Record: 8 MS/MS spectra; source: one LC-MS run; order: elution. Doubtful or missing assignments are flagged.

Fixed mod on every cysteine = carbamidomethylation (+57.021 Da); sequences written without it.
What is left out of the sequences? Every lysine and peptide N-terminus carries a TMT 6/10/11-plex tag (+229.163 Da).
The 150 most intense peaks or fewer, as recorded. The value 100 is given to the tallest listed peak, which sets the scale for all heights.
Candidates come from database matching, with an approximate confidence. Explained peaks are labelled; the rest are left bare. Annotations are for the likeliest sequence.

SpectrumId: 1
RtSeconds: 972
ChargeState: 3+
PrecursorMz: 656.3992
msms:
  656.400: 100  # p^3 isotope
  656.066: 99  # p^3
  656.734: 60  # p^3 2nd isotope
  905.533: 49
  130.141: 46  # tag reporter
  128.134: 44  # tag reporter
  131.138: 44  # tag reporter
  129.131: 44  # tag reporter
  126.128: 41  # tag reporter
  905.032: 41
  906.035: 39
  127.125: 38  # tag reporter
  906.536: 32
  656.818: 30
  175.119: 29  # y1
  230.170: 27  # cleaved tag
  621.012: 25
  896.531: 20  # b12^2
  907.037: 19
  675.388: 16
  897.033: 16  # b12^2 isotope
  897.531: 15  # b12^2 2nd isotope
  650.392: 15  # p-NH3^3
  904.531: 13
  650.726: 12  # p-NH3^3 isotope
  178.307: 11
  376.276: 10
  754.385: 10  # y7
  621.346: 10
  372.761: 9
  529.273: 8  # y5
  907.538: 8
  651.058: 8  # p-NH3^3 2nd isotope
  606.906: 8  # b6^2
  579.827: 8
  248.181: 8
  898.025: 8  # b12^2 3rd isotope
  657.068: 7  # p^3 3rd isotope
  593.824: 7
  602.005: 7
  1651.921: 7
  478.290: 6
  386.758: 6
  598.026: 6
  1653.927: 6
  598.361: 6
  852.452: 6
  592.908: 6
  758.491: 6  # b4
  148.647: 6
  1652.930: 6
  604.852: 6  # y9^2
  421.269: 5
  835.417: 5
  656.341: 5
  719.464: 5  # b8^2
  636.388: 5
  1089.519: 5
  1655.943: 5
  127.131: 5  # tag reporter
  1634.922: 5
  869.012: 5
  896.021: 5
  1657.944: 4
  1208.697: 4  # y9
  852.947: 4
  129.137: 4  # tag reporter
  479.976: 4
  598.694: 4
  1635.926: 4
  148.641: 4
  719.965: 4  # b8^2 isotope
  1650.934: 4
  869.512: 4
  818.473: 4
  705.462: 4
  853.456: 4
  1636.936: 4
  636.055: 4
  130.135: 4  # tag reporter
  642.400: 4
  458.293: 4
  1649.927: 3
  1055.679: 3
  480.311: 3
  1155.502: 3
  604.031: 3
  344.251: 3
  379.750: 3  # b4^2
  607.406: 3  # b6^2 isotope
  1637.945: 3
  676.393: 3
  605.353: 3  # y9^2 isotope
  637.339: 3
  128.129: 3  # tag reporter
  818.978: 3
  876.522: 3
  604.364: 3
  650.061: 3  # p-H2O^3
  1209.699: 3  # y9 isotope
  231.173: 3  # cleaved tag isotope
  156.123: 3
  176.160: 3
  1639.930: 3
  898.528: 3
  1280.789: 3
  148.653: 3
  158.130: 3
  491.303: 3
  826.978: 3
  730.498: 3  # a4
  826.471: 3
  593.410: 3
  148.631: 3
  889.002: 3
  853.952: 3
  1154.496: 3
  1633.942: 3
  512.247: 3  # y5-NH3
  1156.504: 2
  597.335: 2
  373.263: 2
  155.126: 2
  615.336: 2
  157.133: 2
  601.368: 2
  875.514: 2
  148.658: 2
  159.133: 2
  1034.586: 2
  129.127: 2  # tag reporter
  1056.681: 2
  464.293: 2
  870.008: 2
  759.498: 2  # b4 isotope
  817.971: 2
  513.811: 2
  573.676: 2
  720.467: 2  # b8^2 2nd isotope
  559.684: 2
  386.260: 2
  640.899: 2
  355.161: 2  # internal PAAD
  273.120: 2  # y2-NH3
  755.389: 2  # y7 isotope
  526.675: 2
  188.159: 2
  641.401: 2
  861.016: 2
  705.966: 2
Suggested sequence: GGGKPKPQPAADR with an M+1 precursor - unlikely

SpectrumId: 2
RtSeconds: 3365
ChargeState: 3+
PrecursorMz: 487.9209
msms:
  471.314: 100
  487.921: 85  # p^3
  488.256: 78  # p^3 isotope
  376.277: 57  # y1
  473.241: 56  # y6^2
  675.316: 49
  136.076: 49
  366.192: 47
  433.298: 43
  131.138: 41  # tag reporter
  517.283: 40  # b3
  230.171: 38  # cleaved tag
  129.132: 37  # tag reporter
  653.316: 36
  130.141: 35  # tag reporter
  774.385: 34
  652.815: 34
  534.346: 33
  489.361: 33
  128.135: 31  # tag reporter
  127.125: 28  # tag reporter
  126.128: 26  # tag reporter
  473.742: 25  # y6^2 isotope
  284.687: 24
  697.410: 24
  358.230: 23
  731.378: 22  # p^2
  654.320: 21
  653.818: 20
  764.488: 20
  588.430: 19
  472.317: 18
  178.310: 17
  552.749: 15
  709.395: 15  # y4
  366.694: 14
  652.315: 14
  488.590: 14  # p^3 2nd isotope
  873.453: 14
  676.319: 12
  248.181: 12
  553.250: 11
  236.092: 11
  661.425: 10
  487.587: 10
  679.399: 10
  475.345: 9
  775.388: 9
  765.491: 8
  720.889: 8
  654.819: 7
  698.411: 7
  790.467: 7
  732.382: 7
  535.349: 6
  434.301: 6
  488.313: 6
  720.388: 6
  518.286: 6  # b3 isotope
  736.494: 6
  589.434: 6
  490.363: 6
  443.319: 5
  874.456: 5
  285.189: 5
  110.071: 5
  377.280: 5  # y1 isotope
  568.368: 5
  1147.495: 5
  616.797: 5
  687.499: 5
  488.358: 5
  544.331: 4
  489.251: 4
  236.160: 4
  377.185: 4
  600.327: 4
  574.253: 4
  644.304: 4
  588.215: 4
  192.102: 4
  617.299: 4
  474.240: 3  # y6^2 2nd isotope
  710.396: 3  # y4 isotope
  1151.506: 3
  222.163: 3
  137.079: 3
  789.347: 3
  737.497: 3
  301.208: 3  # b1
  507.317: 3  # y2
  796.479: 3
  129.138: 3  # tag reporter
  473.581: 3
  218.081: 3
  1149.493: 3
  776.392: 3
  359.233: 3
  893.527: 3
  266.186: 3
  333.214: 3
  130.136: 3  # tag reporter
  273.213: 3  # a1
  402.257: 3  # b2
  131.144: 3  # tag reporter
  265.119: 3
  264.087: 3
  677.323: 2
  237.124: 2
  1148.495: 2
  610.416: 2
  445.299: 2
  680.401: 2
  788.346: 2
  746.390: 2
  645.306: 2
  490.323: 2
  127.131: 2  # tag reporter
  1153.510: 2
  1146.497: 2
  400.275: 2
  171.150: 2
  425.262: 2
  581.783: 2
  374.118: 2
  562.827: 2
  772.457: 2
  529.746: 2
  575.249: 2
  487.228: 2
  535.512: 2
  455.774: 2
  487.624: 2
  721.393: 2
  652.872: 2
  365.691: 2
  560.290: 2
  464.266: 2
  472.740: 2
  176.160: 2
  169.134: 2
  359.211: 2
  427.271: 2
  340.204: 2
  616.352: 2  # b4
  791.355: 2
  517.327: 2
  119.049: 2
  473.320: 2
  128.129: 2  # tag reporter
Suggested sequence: ATDVDAMMK plus a sodium ion in place of a proton (+21.982 Da), site not determined - probable

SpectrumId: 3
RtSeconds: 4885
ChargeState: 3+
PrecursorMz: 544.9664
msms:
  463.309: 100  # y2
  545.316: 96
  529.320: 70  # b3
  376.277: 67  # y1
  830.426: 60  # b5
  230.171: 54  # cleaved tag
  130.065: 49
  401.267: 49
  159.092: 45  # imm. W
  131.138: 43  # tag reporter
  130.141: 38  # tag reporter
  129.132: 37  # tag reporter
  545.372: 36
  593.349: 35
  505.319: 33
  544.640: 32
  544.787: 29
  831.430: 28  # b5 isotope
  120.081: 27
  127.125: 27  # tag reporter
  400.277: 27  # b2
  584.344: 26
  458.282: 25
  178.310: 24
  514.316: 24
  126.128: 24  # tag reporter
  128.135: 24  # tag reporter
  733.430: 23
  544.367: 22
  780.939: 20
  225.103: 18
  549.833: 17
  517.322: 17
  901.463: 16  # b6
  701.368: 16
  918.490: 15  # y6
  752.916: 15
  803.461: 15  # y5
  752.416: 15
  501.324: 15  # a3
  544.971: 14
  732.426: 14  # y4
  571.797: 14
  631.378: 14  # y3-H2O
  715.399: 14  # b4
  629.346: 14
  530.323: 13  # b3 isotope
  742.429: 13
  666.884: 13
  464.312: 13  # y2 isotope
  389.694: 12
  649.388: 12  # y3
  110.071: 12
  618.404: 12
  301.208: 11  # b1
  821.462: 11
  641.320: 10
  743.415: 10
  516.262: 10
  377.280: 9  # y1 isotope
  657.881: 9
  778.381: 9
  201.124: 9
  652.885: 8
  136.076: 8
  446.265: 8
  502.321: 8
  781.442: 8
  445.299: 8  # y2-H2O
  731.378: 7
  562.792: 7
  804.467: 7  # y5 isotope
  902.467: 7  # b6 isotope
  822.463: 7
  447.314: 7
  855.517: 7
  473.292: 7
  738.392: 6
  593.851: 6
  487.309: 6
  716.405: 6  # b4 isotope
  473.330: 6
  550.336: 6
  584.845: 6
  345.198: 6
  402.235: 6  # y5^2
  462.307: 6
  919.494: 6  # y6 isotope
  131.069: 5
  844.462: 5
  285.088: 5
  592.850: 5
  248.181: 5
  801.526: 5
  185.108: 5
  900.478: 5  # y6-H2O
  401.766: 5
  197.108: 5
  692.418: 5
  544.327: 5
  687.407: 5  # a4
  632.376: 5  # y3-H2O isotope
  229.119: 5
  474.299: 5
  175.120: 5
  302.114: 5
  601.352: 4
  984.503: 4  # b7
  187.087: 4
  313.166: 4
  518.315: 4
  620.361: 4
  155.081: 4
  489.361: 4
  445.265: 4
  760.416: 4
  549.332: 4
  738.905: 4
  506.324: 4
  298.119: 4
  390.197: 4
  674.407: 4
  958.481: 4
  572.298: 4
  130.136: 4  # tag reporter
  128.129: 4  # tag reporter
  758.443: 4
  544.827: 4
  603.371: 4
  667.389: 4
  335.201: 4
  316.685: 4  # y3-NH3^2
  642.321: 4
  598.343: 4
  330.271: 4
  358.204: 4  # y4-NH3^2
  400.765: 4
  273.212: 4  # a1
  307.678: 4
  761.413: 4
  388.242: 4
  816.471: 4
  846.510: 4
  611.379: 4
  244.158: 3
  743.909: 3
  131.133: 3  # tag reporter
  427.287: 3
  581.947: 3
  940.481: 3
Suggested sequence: AVEWDAT[Dehydrated]WSK - probable
PTMs: dehydration on T7; Chemical formula: C71[13C]8H115N15[15N]2O20; Stretches of unproven order: none

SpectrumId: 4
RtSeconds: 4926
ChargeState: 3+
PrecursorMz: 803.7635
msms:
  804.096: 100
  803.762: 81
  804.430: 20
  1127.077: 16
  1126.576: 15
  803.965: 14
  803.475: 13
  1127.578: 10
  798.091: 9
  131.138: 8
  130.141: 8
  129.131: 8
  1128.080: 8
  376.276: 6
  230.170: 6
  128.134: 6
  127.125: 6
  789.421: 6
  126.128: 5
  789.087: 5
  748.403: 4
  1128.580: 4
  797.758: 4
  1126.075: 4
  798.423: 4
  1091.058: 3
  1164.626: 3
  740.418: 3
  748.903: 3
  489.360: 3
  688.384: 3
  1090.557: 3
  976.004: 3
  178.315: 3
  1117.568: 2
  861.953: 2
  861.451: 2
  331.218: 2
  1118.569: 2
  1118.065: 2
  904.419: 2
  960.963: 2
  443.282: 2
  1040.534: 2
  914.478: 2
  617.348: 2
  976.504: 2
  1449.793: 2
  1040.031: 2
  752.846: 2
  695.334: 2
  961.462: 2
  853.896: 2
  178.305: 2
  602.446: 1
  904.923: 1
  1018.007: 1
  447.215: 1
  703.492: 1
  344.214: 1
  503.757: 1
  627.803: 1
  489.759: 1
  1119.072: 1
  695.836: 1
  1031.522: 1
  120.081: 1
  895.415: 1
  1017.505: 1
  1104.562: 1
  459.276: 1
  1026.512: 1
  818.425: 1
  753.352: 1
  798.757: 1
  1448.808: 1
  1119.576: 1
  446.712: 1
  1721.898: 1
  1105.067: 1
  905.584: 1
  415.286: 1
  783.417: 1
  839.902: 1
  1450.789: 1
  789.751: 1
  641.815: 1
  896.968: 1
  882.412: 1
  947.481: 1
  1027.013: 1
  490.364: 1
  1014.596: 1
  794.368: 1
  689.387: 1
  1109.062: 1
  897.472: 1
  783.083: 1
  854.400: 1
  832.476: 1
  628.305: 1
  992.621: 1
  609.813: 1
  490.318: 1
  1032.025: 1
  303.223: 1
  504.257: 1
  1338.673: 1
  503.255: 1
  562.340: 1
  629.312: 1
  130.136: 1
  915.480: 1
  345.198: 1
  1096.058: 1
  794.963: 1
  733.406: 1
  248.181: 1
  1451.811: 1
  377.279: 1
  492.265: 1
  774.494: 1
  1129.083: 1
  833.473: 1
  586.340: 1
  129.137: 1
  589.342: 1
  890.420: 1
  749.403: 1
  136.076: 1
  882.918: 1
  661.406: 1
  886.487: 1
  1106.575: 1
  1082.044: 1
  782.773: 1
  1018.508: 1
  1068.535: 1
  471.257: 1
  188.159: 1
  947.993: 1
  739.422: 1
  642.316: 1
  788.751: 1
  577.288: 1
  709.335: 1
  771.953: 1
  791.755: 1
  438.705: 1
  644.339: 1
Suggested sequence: no reliable match

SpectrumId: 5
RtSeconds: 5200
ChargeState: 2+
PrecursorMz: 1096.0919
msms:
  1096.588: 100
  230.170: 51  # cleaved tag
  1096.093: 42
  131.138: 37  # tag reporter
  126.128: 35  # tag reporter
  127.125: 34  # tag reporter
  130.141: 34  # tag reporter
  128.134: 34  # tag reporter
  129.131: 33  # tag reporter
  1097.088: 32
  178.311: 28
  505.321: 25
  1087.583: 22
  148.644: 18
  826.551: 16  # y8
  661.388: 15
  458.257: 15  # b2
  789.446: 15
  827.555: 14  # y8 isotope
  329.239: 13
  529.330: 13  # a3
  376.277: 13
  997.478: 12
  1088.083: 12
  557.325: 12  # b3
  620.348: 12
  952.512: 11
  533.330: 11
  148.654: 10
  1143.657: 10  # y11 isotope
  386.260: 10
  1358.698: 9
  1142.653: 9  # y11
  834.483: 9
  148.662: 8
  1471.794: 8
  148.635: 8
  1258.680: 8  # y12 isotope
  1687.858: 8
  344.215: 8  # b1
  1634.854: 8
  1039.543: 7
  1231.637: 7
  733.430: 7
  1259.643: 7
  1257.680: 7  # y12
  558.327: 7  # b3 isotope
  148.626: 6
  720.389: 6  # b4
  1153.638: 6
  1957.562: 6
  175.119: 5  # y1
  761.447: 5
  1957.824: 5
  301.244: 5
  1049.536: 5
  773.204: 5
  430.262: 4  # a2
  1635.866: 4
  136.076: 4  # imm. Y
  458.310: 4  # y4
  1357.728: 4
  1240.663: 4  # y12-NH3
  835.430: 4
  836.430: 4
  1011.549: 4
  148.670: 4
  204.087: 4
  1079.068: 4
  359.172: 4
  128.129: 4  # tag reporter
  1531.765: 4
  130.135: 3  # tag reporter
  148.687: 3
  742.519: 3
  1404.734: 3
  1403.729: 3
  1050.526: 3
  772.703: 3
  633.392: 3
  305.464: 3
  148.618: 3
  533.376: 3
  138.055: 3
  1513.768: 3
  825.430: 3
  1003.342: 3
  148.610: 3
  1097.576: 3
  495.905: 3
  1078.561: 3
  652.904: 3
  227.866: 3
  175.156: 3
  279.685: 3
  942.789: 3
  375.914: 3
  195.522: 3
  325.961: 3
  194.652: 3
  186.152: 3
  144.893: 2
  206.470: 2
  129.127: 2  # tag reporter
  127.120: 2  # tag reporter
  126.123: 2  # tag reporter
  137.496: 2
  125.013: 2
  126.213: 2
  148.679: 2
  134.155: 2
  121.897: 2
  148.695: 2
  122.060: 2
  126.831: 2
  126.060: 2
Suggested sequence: NNVYNVDNSDAVVVGIIR with an M+1 precursor - possible / NNVYN[Deamidated]VDNSDAVVVGIIR - possible
A deamidated peptide is hard to tell from a heavier isotope of the unmodified one.

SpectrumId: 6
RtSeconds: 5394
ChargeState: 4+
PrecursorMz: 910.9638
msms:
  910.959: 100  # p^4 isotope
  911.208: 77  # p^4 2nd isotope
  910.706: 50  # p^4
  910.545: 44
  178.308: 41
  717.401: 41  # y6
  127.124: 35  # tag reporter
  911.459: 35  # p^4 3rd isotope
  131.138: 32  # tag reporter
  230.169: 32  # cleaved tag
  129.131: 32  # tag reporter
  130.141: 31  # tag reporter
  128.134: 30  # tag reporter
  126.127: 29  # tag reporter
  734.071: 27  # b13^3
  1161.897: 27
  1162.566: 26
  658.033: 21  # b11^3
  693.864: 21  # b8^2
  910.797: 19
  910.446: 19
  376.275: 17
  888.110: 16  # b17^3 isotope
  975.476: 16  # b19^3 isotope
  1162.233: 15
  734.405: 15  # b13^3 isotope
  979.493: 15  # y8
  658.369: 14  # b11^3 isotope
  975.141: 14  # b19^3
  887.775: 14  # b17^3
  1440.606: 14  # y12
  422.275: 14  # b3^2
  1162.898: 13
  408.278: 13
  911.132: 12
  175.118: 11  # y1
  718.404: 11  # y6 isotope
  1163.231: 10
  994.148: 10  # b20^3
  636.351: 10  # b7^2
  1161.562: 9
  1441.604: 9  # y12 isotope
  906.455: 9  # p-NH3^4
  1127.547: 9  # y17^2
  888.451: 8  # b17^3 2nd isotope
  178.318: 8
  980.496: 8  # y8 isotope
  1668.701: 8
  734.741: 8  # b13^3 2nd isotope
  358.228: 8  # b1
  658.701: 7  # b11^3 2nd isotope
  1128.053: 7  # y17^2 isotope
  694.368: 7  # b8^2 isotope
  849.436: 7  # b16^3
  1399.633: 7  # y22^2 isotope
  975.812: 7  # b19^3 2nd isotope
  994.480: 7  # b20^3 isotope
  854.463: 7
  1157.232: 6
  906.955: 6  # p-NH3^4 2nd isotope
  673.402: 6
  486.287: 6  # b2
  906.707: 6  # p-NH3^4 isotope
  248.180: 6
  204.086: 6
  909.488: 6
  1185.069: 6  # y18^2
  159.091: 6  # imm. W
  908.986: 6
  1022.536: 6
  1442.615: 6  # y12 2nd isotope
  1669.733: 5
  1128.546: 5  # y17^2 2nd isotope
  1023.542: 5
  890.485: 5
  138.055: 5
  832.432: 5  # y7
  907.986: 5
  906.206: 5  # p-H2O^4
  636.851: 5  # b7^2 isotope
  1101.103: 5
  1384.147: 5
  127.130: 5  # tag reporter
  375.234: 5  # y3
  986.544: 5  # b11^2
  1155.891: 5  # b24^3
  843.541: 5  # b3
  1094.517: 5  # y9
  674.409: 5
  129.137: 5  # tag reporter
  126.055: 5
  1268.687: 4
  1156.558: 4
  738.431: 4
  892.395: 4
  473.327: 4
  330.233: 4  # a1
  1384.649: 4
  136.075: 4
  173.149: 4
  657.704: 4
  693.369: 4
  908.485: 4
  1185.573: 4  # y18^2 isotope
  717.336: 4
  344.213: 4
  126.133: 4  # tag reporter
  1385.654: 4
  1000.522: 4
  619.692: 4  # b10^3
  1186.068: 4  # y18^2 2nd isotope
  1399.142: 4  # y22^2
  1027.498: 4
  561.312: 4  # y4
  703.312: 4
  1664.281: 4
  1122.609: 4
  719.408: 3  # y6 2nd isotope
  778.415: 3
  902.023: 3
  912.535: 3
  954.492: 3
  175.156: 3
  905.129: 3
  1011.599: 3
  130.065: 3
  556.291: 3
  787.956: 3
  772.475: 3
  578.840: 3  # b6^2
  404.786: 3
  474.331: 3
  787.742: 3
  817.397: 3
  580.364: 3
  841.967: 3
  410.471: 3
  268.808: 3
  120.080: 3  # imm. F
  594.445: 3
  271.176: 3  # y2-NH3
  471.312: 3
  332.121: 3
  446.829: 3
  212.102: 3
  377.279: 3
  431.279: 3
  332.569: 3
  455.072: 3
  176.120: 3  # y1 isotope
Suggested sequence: QQKPSEDDLKDIDCGEDFDGVWSIR with an M+1 precursor - confident
PTMs: only the fixed ones; Chemical formula: C149[13C]12H250N37[15N]3O53S; Stretches of unproven order: P4-E6, L9-K10, I12-D13, C14-E16, S23-I24

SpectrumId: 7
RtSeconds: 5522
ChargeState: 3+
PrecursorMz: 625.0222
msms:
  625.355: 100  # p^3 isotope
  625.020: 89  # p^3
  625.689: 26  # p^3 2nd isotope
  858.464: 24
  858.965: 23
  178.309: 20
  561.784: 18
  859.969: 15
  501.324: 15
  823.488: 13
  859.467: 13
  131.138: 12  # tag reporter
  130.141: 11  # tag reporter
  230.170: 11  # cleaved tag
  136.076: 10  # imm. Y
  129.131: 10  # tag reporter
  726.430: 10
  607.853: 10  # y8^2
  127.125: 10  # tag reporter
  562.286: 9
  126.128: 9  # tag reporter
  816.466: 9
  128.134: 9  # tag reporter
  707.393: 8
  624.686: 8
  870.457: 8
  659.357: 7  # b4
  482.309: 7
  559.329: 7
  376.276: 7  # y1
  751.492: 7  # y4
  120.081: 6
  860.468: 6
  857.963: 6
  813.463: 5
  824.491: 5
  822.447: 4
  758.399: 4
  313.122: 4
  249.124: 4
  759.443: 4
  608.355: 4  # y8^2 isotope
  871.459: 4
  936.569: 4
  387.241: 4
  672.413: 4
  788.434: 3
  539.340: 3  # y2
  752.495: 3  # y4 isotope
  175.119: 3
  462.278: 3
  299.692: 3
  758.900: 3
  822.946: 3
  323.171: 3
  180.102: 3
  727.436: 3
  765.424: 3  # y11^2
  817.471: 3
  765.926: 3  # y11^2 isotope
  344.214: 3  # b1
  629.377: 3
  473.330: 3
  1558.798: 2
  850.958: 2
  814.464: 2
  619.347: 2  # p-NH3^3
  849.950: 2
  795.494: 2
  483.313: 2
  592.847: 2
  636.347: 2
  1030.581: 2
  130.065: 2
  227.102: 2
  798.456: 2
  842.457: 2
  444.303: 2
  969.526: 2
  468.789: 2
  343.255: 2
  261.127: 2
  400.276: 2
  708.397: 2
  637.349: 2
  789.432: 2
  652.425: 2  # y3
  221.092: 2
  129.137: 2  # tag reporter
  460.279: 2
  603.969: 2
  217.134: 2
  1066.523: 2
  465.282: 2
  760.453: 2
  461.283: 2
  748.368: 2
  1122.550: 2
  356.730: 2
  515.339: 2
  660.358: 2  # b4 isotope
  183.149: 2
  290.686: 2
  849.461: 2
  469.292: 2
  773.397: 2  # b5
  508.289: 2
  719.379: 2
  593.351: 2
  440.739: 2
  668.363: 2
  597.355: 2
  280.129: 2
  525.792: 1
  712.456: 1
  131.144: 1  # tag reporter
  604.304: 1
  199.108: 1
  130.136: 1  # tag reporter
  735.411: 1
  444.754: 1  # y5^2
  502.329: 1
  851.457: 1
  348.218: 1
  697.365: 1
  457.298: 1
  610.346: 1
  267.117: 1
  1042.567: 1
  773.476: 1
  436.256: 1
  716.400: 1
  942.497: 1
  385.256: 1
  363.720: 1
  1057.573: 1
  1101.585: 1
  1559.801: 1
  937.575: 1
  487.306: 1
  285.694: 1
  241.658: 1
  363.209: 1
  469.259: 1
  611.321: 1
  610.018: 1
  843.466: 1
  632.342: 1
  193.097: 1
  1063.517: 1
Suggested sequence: NVTDNIVDVIYK + a sodium ion in place of a proton (+21.982 Da) (site open) - likely

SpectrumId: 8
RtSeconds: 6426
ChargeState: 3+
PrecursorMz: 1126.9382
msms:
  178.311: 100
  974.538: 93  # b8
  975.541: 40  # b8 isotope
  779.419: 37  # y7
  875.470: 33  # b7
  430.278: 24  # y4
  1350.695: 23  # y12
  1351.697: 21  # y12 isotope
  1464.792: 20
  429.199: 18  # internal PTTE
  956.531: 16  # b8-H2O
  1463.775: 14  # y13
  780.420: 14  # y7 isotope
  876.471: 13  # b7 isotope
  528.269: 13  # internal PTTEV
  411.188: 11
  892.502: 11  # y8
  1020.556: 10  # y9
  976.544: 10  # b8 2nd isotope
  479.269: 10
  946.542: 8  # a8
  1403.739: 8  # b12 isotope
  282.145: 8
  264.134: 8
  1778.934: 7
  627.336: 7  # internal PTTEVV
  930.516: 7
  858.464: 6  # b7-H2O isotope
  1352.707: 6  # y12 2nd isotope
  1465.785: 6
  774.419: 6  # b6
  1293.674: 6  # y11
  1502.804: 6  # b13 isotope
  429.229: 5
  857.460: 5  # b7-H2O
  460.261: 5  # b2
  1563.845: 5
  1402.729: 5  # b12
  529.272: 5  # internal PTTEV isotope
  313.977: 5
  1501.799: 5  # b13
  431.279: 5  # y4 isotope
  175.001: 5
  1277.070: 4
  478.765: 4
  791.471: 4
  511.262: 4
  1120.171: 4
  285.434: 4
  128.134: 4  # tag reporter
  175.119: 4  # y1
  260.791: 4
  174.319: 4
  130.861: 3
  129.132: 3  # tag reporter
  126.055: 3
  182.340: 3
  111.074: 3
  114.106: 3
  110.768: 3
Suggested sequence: ETISGGTVPTTEVVSQVLGCLQLPHDAALR with an M+1 precursor - probable / ETISGGTVPTTEVVSQ[Deamidated]VLGCLQLPHDAALR - unlikely
A deamidated peptide is hard to tell from a heavier isotope of the unmodified one.
PTMs: only the fixed ones; Chemical formula: C143[13C]4H246N39[15N]O48S; Stretches of unproven order: E1-T2, I3-G6, P9-E12, V14-V17, C20-L21, P24-D26, A27-L29

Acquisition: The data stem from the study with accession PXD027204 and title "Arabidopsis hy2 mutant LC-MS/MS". Species: Arabidopsis thaliana. Experimental condition: strain: Col-4; material: seedlings; genotype: wild type; medium: half-strength Murashige and Skoog, 1% sucrose, agar; fraction: 5. Protein digestion was performed with trypsin. Peptides were fragmented with HCD and the spectra were recorded on Orbitrap Fusion Lumos.